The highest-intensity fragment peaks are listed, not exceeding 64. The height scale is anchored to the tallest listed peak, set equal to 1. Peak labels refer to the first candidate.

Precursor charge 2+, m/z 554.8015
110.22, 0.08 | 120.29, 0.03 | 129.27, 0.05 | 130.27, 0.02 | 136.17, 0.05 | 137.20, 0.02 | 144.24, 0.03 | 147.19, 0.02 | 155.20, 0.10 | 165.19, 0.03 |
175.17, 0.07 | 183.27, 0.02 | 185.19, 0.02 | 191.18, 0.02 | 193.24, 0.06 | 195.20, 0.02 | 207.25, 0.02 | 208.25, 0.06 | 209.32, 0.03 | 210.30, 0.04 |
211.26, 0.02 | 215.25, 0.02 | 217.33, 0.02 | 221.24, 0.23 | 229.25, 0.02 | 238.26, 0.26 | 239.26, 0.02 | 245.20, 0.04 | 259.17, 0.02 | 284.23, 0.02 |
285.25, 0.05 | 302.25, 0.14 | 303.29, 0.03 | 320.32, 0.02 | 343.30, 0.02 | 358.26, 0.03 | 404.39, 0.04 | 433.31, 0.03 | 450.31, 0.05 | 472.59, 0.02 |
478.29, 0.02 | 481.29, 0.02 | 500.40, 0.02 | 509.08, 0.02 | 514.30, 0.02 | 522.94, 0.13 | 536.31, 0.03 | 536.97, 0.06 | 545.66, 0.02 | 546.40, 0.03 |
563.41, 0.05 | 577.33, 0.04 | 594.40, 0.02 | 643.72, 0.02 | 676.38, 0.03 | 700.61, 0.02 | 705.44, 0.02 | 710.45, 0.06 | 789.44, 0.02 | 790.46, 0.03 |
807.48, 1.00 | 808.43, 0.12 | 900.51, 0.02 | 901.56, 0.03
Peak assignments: {"y7+": 807.48, "b2+": 302.25, "y7+ 13C": 808.43, "y1+": 175.17, "y6+": 710.45, "y5+": 563.41, "y4+": 450.31, "y7-NH3+": 790.46, "y4-NH3+": 433.31, "b2-H2O+": 284.23}
What it could be:
* [Delta:H(2)C(2)]-M[Oxidation]KPFIFGAR - 30%

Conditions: Protein cleavage by trypsin. Run on Orbitrap Fusion Lumos. Fragment tolerance: 0.5 m/z.